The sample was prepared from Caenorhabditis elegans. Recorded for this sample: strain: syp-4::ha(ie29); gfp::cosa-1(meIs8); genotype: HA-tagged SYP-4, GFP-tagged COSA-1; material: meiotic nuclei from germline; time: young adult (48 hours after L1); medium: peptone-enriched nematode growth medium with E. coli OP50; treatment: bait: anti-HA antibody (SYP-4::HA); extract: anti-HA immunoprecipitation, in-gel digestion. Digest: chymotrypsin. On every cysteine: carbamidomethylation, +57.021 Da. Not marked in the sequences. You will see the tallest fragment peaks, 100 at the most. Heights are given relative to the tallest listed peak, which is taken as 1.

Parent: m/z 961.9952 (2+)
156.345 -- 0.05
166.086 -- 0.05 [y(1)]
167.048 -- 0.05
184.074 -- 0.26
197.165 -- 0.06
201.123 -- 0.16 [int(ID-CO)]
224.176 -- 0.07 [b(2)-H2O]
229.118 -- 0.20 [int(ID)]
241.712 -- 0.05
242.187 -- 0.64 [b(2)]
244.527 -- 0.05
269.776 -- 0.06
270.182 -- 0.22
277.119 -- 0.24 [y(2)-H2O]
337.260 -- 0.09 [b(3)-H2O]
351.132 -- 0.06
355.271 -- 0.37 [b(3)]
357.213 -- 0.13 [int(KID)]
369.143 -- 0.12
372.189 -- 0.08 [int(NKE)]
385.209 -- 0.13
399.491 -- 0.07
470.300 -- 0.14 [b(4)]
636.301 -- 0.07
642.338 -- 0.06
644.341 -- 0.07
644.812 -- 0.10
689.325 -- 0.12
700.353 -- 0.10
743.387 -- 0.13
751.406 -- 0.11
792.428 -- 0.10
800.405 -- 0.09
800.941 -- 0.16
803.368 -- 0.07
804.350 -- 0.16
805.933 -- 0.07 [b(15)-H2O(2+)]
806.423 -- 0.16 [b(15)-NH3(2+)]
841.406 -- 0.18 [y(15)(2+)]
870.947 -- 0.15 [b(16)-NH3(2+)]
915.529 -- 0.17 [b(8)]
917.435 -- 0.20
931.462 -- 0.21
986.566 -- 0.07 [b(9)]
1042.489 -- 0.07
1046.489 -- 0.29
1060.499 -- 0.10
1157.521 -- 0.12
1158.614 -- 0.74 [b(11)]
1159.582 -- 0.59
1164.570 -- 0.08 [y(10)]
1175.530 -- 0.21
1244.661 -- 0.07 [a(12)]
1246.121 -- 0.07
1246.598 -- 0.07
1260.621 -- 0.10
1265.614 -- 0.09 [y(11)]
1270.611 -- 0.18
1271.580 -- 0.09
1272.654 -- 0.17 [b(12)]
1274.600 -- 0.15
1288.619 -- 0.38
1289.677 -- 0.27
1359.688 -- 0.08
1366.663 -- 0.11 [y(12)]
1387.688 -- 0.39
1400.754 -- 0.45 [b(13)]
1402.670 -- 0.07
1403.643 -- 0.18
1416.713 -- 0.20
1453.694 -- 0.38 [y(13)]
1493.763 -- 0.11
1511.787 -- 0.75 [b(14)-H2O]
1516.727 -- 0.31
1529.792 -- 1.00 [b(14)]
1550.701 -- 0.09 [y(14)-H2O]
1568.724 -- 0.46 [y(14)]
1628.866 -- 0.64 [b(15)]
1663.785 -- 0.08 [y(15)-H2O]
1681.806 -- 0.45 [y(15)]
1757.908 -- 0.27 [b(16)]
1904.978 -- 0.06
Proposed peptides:
- LKIDSTTRAGDNKEVEF [0.99]
Calculated mass: 1921.9745 Da; Precursor mass error: +0.7 ppm; Intensity explained: 56%; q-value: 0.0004; From protein: Probable voltage-dependent anion-selective channel (vdac-1, Q21752); Residues: 26-42; Precursor neutral mass: 1921.976 Da